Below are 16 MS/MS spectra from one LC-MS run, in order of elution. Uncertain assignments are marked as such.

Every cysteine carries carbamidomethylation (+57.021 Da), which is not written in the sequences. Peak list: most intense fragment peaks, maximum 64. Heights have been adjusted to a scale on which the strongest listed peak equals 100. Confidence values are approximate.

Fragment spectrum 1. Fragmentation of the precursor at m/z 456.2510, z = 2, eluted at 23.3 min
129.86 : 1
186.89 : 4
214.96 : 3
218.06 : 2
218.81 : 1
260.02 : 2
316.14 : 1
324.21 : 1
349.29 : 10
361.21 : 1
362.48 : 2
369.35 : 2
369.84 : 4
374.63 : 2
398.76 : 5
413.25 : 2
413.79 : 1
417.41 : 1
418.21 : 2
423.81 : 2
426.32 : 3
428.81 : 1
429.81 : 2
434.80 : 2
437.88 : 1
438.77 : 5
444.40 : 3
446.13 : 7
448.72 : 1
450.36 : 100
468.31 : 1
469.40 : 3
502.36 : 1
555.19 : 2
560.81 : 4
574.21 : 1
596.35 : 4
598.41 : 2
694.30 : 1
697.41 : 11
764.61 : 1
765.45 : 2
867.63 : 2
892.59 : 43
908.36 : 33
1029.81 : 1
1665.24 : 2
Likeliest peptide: DVTQHIAK
Confidence: probable
Modifications: none
Peak assignments: a2 at 186.89, b2 at 214.96, y6^2 at 349.29, y7^2 at 398.76, b4-H2O at 426.32, b4 at 444.40, y5 at 596.35, y6 at 697.41, b7 at 765.45

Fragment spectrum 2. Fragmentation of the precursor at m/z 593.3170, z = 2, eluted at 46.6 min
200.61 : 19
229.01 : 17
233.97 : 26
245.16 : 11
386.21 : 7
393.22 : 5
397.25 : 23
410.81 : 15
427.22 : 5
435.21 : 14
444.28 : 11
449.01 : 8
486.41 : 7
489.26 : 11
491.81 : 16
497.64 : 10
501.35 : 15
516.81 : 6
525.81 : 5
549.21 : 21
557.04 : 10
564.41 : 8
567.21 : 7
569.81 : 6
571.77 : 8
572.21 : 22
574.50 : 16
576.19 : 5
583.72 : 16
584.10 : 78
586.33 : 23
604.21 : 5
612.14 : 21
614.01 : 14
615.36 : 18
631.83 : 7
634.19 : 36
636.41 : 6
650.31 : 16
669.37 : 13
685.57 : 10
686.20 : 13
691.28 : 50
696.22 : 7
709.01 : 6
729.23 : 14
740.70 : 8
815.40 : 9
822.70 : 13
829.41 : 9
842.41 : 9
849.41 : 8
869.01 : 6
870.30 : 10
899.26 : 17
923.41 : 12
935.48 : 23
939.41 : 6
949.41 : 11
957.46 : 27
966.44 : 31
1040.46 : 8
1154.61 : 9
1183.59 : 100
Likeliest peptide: VEDLNNGPISK
Confidence: secure
Modifications: none
Peak assignments: b2 at 229.01, y2 at 233.97, y4-NH3 at 427.22, y4 at 444.28, y5 at 501.35, precursor-H2O^2 at 584.10, y6 at 615.36, y7 at 729.23, y8 at 842.41, b9-NH3 at 935.48, y9-H2O at 939.41, y9 at 957.46

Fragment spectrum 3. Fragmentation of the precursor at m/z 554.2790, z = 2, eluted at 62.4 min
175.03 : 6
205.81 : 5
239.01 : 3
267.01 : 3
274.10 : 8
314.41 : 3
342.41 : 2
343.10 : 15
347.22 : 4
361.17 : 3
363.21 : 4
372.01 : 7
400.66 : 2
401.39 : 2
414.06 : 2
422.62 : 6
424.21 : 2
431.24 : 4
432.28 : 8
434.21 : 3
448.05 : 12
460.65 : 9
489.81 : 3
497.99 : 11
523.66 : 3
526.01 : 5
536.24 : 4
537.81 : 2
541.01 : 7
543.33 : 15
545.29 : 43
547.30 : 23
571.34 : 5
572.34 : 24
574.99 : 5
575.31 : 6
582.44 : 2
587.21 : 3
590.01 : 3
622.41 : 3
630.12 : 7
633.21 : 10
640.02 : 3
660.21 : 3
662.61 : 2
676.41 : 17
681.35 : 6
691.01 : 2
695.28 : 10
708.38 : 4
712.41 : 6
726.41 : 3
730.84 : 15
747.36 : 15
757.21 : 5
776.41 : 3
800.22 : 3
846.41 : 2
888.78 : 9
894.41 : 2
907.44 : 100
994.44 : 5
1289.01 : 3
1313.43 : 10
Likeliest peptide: LSCAESWVR
Confidence: secure
Modifications: only the fixed ones
Peak assignments: y1 at 175.03, b3-H2O at 343.10, b3 at 361.17, b4 at 432.28, y8^2 at 497.99, b5-H2O at 543.33, precursor-H2O^2 at 545.29, y4 at 547.30, y5 at 676.41, y6 at 747.36, y7 at 907.44, y8 at 994.44

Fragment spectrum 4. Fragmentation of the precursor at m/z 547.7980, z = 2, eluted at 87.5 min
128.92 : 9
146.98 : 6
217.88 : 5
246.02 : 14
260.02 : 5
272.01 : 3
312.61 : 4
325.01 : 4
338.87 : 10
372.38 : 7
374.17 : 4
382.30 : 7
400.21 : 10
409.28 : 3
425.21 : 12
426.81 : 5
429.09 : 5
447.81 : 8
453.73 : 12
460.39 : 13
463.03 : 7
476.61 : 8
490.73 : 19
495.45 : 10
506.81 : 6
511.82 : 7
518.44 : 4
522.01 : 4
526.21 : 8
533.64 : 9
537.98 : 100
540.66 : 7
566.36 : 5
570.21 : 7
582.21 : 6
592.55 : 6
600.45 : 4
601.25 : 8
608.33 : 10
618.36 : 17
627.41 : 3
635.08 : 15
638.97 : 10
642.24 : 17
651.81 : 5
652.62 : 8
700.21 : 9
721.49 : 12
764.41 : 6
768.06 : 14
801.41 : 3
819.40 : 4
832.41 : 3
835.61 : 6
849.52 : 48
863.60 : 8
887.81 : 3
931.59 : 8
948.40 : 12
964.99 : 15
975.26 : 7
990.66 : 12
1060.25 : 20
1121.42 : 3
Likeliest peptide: NMQNFSLLK
Confidence: favoured
Peak assignments: y1 at 146.98, b2 at 246.02, y2 at 260.02, b3 at 374.17, y7^2 at 425.21, y4 at 460.39, y8^2 at 490.73, b5-NH3 at 618.36, b5 at 635.08, y6 at 721.49, y7-NH3 at 832.41, y7 at 849.52, b8 at 948.40

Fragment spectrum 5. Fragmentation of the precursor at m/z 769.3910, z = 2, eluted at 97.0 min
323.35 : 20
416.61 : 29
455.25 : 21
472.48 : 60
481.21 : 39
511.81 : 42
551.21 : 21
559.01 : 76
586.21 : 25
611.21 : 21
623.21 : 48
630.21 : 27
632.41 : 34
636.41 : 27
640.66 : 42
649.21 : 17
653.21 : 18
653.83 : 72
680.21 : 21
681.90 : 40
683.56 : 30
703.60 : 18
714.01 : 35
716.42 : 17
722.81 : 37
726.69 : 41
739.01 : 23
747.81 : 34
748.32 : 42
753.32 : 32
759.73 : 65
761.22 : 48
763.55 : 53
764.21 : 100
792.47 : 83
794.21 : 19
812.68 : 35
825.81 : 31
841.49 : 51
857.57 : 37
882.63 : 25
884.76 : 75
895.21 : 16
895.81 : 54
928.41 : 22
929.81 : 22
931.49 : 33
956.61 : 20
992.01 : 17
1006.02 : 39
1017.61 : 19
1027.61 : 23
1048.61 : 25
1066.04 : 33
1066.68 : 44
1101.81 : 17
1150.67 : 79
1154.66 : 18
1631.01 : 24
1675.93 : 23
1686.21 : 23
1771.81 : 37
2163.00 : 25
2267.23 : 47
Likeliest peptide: unknown

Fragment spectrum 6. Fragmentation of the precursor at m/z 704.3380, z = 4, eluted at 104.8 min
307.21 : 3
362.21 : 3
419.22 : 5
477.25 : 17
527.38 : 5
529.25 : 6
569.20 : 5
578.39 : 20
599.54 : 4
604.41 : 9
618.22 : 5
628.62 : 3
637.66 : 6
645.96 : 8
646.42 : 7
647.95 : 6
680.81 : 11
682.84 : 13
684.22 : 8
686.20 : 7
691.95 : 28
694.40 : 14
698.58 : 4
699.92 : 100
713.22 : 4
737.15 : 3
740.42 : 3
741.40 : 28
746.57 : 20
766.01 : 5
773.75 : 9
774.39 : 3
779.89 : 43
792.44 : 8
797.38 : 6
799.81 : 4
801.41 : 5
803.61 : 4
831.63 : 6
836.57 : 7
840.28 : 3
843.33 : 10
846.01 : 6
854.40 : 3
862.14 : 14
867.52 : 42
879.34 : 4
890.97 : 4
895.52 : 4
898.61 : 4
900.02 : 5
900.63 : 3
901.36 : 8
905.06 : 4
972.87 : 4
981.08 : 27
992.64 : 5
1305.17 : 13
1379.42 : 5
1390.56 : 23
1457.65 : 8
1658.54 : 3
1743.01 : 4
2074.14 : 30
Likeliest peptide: LTDNSEHMEFRPGYGPEIYTGLCK
Confidence: secure
Modifications: only the fixed ones
Peak assignments: y2 at 307.21, y4 at 477.25, b9^2 at 529.25, y5 at 578.39, b11^2 at 680.81, b18^3 at 691.95, precursor-H2O^4 at 699.92, y6 at 741.40, b19^3 at 746.57, b20^3 at 779.89, b7 at 797.38, y7-H2O at 836.57, y7 at 854.40, y22^3 at 867.52, y15^2 at 879.34, b17^2 at 981.08, b12 at 1457.65, b18 at 2074.14

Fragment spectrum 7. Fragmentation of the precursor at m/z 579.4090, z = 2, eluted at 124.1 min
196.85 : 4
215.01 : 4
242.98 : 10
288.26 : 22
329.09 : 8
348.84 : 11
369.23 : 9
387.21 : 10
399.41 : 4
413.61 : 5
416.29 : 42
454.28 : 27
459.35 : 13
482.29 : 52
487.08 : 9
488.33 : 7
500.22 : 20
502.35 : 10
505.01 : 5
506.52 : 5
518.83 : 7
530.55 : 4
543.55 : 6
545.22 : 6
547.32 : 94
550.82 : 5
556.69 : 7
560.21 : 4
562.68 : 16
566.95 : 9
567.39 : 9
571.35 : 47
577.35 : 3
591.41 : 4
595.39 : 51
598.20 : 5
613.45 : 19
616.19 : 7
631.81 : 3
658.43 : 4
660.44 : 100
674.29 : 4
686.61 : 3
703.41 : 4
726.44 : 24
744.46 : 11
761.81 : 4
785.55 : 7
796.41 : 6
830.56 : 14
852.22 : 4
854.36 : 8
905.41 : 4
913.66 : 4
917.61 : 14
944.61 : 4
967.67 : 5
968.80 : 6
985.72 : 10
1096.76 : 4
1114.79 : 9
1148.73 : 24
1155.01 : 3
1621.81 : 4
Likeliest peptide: unassigned

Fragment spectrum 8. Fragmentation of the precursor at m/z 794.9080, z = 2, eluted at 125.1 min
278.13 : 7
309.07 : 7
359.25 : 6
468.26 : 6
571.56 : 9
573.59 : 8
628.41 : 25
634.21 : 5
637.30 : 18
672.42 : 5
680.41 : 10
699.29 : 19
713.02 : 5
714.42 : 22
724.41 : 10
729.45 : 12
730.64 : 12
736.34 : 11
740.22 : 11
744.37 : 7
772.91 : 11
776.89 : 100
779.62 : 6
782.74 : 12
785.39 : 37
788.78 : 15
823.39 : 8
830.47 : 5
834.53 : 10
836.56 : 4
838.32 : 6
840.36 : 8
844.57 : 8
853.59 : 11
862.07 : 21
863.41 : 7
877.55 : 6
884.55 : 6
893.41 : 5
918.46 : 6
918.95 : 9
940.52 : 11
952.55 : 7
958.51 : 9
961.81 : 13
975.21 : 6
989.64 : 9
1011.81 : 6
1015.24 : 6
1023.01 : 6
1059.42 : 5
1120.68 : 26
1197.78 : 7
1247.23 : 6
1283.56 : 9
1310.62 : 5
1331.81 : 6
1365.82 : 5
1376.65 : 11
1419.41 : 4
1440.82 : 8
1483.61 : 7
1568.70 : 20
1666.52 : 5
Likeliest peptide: IVQEGINVVMIDMK
Confidence: uncertain
Peak assignments: y2 at 278.13, y5 at 637.30, y13-H2O^2 at 729.45, y6 at 736.34, b8-NH3 at 836.56, b8 at 853.59, b9 at 952.55, y12 at 1376.65

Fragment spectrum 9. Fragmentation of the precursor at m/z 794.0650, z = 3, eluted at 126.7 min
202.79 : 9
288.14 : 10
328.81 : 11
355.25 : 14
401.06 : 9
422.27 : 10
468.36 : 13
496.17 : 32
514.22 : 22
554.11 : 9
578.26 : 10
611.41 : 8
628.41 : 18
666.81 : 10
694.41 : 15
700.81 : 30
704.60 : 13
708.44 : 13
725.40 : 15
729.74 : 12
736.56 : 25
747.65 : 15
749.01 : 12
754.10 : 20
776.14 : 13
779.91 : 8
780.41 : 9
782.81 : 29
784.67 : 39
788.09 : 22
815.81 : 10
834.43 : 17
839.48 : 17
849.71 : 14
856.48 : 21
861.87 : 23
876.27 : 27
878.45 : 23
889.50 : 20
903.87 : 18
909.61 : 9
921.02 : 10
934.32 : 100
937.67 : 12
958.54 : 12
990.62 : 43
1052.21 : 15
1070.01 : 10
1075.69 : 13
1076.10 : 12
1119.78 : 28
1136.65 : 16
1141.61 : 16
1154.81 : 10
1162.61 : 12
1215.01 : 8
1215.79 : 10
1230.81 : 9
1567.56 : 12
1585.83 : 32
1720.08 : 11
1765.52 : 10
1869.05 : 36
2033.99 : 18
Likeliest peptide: TEGIIPAPETNHALAYVVEEAR
Confidence: favoured
Peak assignments: b3 at 288.14, b4 at 401.06, b5-H2O at 496.17, b5 at 514.22, b6 at 611.41, b13^2 at 666.81, precursor-H2O^3 at 788.09, b17^2 at 889.50, y17^2 at 934.32, y18^2 at 990.62, y20^2 at 1075.69

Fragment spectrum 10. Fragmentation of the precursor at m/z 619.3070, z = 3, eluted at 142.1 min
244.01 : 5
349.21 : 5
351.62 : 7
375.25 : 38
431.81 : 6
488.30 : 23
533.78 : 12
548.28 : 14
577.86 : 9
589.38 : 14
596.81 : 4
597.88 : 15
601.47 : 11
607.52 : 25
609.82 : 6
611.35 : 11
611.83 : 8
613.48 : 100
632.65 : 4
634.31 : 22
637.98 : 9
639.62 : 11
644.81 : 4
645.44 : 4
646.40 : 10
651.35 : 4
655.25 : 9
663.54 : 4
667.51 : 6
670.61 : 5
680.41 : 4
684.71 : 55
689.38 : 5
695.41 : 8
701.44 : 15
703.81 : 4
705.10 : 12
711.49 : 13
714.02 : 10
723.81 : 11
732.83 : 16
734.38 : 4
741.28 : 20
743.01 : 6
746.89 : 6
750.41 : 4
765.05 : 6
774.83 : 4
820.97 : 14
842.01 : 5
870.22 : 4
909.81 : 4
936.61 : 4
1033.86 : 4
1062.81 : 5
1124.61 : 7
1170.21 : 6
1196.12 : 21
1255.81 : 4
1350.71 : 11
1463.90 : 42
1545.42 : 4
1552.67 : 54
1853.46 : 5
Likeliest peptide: TDAFLSTPSYALTLAER
Confidence: secure
Modifications: none
Peak assignments: y3 at 375.25, y4 at 488.30, b5 at 548.28, b11^2 at 577.86, y5 at 589.38, y11^2 at 611.35, precursor-H2O^3 at 613.48, b12^2 at 634.31, y12^2 at 655.25, b13^2 at 684.71, y13^2 at 711.49, b14-H2O^2 or b14-NH3^2 at 732.83, b14^2 at 741.28, y8 at 936.61, b13-H2O at 1350.71, b15 at 1552.67

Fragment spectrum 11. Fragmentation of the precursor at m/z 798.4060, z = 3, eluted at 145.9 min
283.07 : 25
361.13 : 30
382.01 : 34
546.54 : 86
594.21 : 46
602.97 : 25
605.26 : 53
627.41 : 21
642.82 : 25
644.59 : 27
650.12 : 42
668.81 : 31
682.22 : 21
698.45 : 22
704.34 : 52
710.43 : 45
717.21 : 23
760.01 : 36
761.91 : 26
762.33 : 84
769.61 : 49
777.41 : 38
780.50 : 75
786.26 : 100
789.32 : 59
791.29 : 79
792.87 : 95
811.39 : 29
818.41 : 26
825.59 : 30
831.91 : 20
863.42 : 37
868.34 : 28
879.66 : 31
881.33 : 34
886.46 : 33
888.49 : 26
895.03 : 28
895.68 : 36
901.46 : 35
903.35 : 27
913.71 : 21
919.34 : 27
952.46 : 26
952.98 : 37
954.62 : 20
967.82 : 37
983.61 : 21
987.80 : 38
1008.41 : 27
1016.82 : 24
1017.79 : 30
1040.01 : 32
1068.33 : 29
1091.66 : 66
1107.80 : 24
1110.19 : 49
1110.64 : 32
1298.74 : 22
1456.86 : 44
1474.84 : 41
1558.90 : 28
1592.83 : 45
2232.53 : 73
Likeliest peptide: FDKPGETLVISTWQSVDEWR
Confidence: secure
Modifications: none
Peak assignments: y2 at 361.13, b11^2 at 594.21, y4 at 605.26, b12^2 at 644.59, y5 at 704.34, y6 at 791.29, b8 at 888.49, b16^2 at 895.03, y7 at 919.34, b17^2 at 952.46, b18-H2O^2 or b18-NH3^2 at 1008.41, b18^2 at 1016.82, b19^2 at 1110.19, b13 at 1474.84

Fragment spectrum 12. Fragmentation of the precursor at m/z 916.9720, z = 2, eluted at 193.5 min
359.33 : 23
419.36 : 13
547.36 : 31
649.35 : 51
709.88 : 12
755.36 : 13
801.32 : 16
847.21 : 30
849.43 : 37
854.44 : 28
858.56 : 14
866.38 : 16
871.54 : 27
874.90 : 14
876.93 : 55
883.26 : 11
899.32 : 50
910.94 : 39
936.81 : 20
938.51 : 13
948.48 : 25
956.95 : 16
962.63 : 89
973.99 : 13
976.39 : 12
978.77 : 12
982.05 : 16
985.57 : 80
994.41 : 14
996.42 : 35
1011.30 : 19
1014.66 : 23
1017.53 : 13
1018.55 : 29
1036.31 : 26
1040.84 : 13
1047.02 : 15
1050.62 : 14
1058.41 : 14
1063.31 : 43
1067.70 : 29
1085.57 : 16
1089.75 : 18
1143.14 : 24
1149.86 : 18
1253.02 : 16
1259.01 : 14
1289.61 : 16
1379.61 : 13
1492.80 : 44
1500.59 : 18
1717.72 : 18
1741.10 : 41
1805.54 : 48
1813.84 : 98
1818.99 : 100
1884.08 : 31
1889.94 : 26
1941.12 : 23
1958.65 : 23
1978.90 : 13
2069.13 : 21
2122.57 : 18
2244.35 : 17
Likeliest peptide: QGVTASDLVLTVTEMLR
Confidence: probable
Modifications: none
Peak assignments: y3 at 419.36, y5 at 649.35, b8-NH3 at 755.36, y7 at 849.43, b9-NH3 at 854.44, b9 at 871.54, y8 at 962.63, b11-H2O at 1067.70, b11 at 1085.57, y11 at 1289.61

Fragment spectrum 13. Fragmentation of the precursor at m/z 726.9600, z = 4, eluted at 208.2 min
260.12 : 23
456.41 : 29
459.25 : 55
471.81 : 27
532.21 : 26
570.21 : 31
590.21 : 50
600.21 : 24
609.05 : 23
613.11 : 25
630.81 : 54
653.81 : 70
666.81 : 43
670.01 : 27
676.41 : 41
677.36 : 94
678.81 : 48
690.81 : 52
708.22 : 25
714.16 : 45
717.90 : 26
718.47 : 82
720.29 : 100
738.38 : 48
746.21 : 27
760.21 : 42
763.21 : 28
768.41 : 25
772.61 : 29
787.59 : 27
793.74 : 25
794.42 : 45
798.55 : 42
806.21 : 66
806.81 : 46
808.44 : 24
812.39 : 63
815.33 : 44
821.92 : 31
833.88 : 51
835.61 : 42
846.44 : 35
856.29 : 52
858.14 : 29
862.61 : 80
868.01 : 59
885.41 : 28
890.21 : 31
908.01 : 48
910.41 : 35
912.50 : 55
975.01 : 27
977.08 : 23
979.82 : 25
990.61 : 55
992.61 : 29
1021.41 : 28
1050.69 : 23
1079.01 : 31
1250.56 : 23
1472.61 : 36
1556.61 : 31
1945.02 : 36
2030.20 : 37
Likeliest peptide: no peptide assigned

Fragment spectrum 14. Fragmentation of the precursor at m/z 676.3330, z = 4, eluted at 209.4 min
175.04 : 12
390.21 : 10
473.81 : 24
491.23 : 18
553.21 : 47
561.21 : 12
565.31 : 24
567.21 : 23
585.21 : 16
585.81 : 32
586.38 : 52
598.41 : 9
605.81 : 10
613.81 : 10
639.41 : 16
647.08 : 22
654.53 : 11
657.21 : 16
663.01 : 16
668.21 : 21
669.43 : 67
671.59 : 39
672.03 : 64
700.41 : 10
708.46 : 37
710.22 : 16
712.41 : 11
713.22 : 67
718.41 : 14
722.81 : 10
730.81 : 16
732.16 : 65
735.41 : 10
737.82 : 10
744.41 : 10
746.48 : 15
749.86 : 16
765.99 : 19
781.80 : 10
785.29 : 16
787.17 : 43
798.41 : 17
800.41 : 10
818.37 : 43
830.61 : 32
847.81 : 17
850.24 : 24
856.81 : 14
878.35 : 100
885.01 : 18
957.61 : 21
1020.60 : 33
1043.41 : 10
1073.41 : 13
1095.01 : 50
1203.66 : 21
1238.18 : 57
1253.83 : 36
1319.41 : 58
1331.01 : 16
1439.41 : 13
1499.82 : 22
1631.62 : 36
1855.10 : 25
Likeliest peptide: AIYSKVSDCLTPAYWTNDLVMVR
Confidence: uncertain
Peak assignments: y1 at 175.04, y9^2 at 567.21, b12^2 at 668.21, precursor-H2O^4 at 672.03, y6 at 732.16, b14^2 at 785.29, b15^2 at 878.35, b18^2 at 1043.41

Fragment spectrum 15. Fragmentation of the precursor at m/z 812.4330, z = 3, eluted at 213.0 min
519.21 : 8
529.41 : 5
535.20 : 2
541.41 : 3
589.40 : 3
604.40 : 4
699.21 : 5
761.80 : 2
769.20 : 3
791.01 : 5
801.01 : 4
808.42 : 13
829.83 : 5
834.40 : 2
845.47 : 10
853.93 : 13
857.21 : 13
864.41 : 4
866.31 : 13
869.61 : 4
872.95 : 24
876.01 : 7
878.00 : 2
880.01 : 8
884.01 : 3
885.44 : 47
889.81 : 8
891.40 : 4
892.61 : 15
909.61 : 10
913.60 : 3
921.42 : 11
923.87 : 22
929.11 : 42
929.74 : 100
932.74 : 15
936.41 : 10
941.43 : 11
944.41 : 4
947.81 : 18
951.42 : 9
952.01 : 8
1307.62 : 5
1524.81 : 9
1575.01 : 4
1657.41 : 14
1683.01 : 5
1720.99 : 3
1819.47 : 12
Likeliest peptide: unassigned

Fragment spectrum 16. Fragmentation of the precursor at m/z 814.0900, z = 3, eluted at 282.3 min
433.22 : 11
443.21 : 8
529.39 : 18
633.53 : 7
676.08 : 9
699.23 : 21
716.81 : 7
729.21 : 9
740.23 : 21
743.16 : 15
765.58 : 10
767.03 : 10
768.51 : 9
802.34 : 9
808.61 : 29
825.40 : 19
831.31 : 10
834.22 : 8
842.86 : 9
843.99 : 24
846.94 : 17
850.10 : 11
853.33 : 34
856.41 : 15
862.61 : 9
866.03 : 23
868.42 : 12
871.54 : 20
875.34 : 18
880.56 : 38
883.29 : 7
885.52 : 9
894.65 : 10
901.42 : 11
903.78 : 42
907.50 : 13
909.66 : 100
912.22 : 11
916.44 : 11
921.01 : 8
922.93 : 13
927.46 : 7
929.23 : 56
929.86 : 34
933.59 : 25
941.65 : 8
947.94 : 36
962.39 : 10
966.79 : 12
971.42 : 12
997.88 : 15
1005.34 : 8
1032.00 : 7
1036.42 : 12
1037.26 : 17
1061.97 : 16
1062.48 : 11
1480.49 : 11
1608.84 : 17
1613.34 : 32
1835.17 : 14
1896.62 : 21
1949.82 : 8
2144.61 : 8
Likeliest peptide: unidentified

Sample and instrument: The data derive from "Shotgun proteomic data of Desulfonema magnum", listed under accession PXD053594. Organism: Desulfonema magnum str. Montpellier. Cell pellets lysed in urea/thiourea buffer, reduced, alkylated, in-solution trypsin digest (1 µg); nanoLC trap-column with 25 cm C18 column, 240 min gradient; captive spray ESI, amaZon speed ETD ion trap, positive mode, top-20 MS/MS. Recorded for this sample: material: cells; medium: 4-hydroxybenzoate; extract: whole-cell lysate, in-solution tryptic digest (shotgun). Proteins were cut into peptides with trypsin. Data were collected on Bruker Daltonics amaZon series. Fragments were measured at unit resolution, so match them within 0.5 m/z.